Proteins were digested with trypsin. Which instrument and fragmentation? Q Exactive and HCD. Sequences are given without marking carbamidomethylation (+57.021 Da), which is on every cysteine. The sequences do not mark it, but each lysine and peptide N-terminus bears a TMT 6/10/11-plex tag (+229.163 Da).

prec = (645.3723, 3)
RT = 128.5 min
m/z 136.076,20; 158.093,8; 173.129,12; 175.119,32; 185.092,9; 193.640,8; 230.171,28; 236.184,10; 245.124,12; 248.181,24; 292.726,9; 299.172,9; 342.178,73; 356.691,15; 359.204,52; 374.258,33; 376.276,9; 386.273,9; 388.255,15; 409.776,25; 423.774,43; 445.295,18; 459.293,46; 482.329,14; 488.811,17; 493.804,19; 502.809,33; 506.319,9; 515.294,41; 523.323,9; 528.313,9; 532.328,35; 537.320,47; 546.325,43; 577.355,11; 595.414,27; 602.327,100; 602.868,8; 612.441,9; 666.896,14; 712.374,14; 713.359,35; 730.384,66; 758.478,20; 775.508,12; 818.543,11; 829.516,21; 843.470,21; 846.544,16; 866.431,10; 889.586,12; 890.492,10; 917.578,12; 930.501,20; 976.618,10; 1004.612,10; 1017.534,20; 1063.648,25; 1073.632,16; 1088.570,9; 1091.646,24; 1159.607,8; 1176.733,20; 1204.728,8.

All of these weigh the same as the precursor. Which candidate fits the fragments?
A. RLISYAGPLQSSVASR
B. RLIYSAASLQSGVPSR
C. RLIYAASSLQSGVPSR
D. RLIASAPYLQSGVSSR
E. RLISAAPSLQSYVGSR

C: RLIYAASSLQSGVPSR.

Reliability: 99%
Peak annotations:
immonium Y 136.076
y(1)-NH3 158.093
y(1) 175.119
internal PS 185.092
b(1)^2 193.640
tag ion 230.171
y(2)-NH3 245.124
y(3)-NH3 342.178
y(7)-H2O^2 356.691
y(3) 359.204
b(1) 386.273
b(4)^2 388.255
b(5)^2 423.774
b(6)^2 459.293
b(2)-NH3 482.329
b(7)-H2O^2 493.804
b(7)^2 502.809
y(5) 515.294
b(8)-H2O^2 537.320
b(8)^2 546.325
b(3)-NH3 595.414
y(6) 602.327
b(9)^2 602.868
b(3) 612.441
b(10)^2 666.896
y(7)-H2O 712.374
y(7)-NH3 713.359
y(7) 730.384
b(4)-NH3 758.478
b(4) 775.508
a(5) 818.543
b(5)-NH3 829.516
y(8) 843.470
b(5) 846.544
a(6) 889.586
b(6) 917.578
y(9) 930.501
a(7) 976.618
b(7) 1004.612
y(10) 1017.534
a(8) 1063.648
b(8)-H2O 1073.632
y(11) 1088.570
b(8) 1091.646
y(12) 1159.607
a(9) 1176.733
b(9) 1204.728